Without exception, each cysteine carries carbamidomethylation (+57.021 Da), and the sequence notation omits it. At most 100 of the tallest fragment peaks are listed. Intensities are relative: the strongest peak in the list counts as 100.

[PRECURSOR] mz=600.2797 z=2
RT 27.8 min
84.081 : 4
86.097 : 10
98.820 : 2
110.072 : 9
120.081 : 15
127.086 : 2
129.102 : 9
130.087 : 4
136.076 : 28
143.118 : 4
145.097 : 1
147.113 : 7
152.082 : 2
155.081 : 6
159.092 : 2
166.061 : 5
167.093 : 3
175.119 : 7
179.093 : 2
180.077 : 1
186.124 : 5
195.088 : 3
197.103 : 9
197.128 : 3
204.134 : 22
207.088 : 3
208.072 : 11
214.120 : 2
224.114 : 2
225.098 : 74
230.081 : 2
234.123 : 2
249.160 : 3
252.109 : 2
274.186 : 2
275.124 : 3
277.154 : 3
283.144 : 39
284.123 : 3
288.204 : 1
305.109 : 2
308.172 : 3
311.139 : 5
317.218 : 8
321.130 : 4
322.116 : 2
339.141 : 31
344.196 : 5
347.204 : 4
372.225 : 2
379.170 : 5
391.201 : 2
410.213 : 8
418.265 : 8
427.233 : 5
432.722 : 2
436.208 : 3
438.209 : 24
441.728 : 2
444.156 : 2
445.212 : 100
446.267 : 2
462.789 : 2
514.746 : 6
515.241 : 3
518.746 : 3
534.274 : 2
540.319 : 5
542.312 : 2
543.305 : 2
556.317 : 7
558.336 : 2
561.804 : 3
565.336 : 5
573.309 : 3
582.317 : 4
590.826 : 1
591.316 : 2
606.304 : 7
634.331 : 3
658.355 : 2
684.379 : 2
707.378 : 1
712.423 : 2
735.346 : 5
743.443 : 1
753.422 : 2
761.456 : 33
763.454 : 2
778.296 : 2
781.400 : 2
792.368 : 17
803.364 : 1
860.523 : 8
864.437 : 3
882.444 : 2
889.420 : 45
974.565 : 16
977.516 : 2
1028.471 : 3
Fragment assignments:
120.081,F immonium
136.076,Y immonium
175.119,y(1)
283.144,a(2)
284.123,int PGE
311.139,b(2)
347.204,y(3)
436.208,y(8)-H2O++
444.156,int PGEC
445.212,y(8)++
446.267,y(4)
518.746,y(9)++
606.304,y(5)
735.346,y(6)
792.368,y(7)
889.420,y(8)
Sequence: YFPGECVATR
Match confidence: 99%
Other contenders: none in contention
Calculated monoisotopic mass: 1198.5441 Da
Cleavages seen: 8 of 9
Protein: glutamine--fructose-6-phosphate transaminase (isomerizing) (PSYICH_LOCUS6960, A0A9P0CR96)
Protein positions: 183-192
Looks chimeric with: SHNVPVFTIGK [z=2] - y(1) 147.113, y(2) 204.134, b(2) 225.098, y(3) 317.218, b(3) 339.141, y(4) 418.265, b(4) 438.209, y(5) 565.336, b(6) 634.331, y(7) 761.456, b(7) 781.400, y(8) 860.523, b(8) 882.444, y(9) 974.565

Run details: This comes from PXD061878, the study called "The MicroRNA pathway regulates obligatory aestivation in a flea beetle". The sample was taken from Psylliodes chrysocephalus. The proteins had been digested by trypsin. How were the spectra acquired? On Q Exactive, using HCD.